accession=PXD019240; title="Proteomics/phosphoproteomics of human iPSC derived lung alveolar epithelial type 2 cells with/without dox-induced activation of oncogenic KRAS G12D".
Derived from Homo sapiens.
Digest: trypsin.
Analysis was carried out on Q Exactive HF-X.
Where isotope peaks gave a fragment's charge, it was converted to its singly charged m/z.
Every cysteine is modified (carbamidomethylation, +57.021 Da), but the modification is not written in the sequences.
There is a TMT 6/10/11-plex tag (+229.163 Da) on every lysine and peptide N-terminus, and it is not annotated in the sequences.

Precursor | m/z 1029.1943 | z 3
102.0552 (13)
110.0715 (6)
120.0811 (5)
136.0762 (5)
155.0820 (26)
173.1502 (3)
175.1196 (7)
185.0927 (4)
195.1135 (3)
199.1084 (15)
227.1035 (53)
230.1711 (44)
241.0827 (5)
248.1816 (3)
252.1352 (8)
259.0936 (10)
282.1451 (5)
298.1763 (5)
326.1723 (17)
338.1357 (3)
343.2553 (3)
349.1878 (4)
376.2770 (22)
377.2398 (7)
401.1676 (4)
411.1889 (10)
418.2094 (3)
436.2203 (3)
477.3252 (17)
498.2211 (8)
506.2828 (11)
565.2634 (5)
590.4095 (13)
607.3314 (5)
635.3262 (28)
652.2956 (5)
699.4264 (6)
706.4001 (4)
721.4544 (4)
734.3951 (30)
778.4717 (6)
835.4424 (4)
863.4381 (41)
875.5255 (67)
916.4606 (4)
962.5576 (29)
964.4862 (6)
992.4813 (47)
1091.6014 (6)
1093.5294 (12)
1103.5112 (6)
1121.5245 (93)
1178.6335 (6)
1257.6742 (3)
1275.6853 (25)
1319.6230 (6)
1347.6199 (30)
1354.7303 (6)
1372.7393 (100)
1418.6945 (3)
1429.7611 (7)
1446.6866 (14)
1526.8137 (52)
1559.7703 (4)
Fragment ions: y1 +K at 376.28, y2 +T at 477.33, y3 +L at 590.41, y4 +M at 721.45, y5 +G at 778.47, y6 +P at 875.53, y7 +S at 962.56, y8 +E at 1091.60, y9 +S at 1178.63, y10 +P at 1275.69, y11 +P at 1372.74, y12 +G at 1429.76, y13 +P at 1526.81, b1 +F at 377.24, b2 +E at 506.28, b3 +E at 635.33, b4 +V at 734.40, b5 +E at 863.44, b6 +E at 992.48, b7 +E at 1121.52, b9 +PE at 1347.62, b10 +V at 1446.69, b11 +I at 1559.77, y10-H2O at 1257.67, y11-H2O at 1354.73, b7-H2O at 1103.51, a3 at 607.33, a4 at 706.40, a5 at 835.44, a6 at 964.49, a7 at 1093.53, a9 at 1319.62, a10 at 1418.69, internal PG at 155.08, internal PS at 185.09, internal PP at 195.11, internal EP-CO at 199.11, internal EP at 227.10, internal EE-H2O at 241.08, internal PGP at 252.14, internal EE at 259.09, internal PPS at 282.15, internal PEV at 326.17, internal PGPP at 349.19, internal PSES at 401.17, internal PPSE at 411.19, internal PGPPS at 436.22, internal PPSES at 498.22, internal PGPPSE at 565.26, E immonium at 102.06, F immonium at 120.08, tag ion at 230.17
Match: FEEVEEEPEVIPGPPSESPGMLTK [very high]
Modified residues: only the fixed ones | Matched intensity: 95% | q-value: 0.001 | From protein: U4/U6 small nuclear ribonucleoprotein Prp3 (PRPF3, O43395) | Protein positions: 116-139 | Species: Homo sapiens | Stretches of unproven order: P8-E9